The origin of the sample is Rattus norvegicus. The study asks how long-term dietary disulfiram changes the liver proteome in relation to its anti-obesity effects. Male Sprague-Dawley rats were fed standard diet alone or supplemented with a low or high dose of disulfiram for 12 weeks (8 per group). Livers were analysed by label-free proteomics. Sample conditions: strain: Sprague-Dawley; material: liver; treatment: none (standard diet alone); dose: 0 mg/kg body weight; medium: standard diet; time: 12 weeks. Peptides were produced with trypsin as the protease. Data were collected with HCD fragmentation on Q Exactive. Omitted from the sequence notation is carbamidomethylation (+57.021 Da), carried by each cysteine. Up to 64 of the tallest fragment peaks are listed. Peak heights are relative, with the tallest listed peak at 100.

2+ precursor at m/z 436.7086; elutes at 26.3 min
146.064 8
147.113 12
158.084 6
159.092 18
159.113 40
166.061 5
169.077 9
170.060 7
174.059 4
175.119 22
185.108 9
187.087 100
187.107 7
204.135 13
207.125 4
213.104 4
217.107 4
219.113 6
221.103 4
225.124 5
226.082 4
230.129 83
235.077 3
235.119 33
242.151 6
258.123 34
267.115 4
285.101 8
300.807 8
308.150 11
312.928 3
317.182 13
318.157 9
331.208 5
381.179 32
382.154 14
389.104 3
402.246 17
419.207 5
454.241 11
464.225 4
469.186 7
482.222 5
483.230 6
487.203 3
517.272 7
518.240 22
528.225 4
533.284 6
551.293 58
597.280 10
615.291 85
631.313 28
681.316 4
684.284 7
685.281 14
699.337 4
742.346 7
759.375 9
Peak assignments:
  147.113 y1
  381.179 y3
  518.240 y4
  615.291 y5
  308.150 y5 2+
  258.123 b2
  317.182 y3-CH4SO
  454.241 y4-CH4SO
  551.293 y5-CH4SO
  597.280 y5-H2O
  230.129 a2
  382.154 int PHM(ox)
  469.186 int PHM(ox)S
  159.092 imm W
Shortlist:
1. AWPHM(ox)SK (95%)
Monoisotopic mass: 871.4011 Da | Precursor mass error: +1.8 ppm | Matched intensity: 46% | Organism: Rattus norvegicus | Neutral mass: 871.403 Da | Residues whose order the peaks leave open: A1-W2, M5-S6